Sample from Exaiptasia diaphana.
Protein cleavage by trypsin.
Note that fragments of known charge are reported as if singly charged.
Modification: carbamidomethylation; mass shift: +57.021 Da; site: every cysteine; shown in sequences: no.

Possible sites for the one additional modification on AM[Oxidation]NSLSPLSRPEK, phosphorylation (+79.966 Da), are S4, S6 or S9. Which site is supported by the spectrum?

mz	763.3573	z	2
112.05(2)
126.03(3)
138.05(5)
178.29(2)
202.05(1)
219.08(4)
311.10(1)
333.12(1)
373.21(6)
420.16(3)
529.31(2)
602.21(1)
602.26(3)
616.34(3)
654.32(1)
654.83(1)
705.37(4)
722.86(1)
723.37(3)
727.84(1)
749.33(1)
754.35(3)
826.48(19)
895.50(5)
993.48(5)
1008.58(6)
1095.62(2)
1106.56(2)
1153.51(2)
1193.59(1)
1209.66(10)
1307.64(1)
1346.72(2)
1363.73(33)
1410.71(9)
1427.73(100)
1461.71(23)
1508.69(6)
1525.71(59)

The peptide is AM[Oxidation]NSLS[Phospho]PLSRPEK; the site is S6. The evidence from b4 at 420.16, y8 at 993.48 and y9 at 1106.56 fits S6 and not S4. Supporting ion data: y5 at 616.34 and y7 at 826.48. Fit: S6, not S9.

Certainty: confident
Peak labels: 373.21 y3, 529.31 y4, 616.34 y5, 826.48 y7, 993.48 y8, 1106.56 y9, 1193.59 y10, 1307.64 y11, 654.32 y11++, 727.84 y12++, 219.08 b2, 333.12 b3, 420.16 b4, 1153.51 b10, 895.50 y8-H3PO4, 1008.58 y9-H3PO4, 1095.62 y10-H3PO4, 1209.66 y11-H3PO4, 602.26 b6-H3PO4, 754.35 prec-H2O++, 1525.71 prec